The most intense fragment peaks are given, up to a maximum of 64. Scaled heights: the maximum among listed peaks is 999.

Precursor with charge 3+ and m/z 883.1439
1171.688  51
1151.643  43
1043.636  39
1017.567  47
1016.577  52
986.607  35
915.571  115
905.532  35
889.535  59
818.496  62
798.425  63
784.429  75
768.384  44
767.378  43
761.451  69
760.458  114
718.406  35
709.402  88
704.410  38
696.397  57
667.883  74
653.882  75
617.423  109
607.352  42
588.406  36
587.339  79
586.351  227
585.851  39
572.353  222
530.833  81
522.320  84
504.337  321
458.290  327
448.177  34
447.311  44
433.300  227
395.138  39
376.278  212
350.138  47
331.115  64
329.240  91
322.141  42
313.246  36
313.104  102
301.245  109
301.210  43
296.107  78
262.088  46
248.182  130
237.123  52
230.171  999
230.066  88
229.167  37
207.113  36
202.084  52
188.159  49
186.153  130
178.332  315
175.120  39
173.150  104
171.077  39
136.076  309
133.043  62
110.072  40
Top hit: [+229.1629]-VGK[+229.1629]GDAGQYTC[+57.0215]YASNIAGK[+229.1629] (prob. 99%)
Modifications: a TMT 6/10/11-plex tag on the N-terminus, a TMT 6/10/11-plex tag on K3, carbamidomethylation on C11 and a TMT 6/10/11-plex tag on K19
Chemical formula: C107[13C]12H190N27[15N]3O35S
Intensity explained: 60%
Protein match: Titin (TTN, Q8WZ42)
Residues: 8201-8219
Protein's organism: Homo sapiens
Fragment assignments:
C(cam) immonium	133.043
Y immonium	136.076
int(SN)	202.084
cleaved tag	230.171
int(TC[+57.0215])	262.088
a1	301.245
int(YAS)	322.141
b1	329.240
y1	376.278
int(C[+57.0215]YA)	395.138
y2	433.300
b5++	458.290
y3	504.337
b7++	522.320
b8++	586.351
int(GK[+229.1629]GD)	587.339
y4	617.423
b9++	667.883
b10-H2O++	709.402
b10++	718.406
b11++	798.425
y6	818.496
y7	889.535
b5	915.571
b6	986.607
b7	1043.636
b8	1171.688

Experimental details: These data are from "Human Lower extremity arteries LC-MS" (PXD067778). In terms of species, the sample is from Homo sapiens. Sample details: material: lower extremity artery. Enzyme used for proteolysis: trypsin. The peptide ions were fragmented by HCD; the mass spectrometer was TripleTOF 5600.